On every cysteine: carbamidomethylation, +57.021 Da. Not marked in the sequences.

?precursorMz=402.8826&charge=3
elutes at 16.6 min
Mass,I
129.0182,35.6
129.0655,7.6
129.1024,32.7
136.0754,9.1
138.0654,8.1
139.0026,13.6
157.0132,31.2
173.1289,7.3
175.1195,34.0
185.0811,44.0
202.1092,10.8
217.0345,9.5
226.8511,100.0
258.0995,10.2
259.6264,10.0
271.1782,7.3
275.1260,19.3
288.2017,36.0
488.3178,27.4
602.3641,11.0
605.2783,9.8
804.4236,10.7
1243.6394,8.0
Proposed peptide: HHKDSNSLIR [near certain]
Calculated monoisotopic mass: 1205.6265 Da; Precursor error: -0.5 ppm; Explained intensity: 35%; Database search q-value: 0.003; Source protein: Fibrinogen alpha chain (FGA, A0A3Q2HTG2); Location: 95-104; Organism: Equus caballus; Stretches of unproven order: S7-L8
Identified fragments: {"y2": 288.2017, "y1": 175.1195, "y4": 488.3178, "b2": 275.1260, "y5": 602.3641, "y7": 804.4236, "b4(2+)": 259.6264, "b5": 605.2783, "b2(2+)": 138.0654, "y2-NH3": 271.1782}

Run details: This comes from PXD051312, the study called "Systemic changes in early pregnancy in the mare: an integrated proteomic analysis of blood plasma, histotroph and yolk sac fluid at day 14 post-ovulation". The sample is from Equus caballus. Experimental condition: health: non-pregnant; time: day 14 post-ovulation. The protease used was trypsin. Spectra were acquired by HCD fragmentation.